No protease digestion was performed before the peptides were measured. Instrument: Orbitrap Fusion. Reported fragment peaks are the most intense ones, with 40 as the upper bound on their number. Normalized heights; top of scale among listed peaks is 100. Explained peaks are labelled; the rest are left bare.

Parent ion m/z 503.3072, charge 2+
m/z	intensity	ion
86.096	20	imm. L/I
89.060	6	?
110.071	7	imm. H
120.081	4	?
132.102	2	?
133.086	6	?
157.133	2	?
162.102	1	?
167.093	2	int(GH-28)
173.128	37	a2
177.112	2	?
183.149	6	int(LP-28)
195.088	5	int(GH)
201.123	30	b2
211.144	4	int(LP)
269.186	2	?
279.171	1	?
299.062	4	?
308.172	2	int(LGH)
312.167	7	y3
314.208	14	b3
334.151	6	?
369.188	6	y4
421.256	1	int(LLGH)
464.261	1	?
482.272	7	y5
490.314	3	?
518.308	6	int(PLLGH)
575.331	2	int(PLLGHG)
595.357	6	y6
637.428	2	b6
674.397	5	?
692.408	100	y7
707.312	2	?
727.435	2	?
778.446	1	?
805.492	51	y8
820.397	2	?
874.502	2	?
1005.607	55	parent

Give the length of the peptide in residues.
It has 10 residues.

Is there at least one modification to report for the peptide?
No.

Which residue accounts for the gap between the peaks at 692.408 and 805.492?
The distance between the peaks is 113.084, which fits the residue mass of leucine or isoleucine (L/I), 113.084.

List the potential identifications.
SILPLLGHGV (0.99)